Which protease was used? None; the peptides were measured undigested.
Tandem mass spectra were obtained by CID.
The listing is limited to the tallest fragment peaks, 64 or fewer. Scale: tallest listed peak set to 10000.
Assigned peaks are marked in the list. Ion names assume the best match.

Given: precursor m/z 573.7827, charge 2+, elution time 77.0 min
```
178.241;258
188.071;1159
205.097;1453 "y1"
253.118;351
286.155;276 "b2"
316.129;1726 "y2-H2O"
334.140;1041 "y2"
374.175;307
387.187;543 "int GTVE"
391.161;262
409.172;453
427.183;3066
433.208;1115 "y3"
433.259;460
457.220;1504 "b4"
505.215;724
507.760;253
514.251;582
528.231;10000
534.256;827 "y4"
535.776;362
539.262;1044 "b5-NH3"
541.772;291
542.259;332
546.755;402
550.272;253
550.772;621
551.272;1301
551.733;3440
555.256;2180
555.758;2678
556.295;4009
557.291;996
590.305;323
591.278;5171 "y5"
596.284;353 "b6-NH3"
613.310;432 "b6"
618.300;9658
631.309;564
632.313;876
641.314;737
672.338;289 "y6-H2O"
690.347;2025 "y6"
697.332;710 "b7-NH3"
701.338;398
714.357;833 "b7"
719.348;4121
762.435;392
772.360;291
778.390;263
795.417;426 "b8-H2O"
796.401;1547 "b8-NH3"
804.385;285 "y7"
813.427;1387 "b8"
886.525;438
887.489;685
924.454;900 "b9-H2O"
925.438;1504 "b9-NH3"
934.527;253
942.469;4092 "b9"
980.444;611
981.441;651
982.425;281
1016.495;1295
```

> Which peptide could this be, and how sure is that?
VWGNVGTVEW, very high

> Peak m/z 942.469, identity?
m/z 942.469 is identified as b9, representing the first 9 residues (VWGNVGTVE), charge 1+.

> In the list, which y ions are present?
y1, y2, y3, y4, y5, y6 and y7.